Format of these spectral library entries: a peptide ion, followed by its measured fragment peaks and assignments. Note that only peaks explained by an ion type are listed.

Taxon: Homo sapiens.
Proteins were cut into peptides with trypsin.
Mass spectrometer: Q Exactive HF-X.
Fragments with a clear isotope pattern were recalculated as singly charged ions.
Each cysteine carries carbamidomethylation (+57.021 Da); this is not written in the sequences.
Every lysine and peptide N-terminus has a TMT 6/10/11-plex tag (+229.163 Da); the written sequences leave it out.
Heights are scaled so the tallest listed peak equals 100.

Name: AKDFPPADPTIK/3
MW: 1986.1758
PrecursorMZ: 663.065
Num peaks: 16
120.081 8 immonium F
230.170 100 tag ion
301.207 10 b1
376.276 50 y1
381.177 9 int(PPAD)
489.359 10 y2
590.408 6 y3
687.460 50 y4
773.492 98 b3
892.566 8 a4
920.561 30 b4
970.577 5 y7
1017.613 21 b5
1067.632 8 y8
1300.729 22 b8
1987.186 86 precursor
Assignment confidence: confident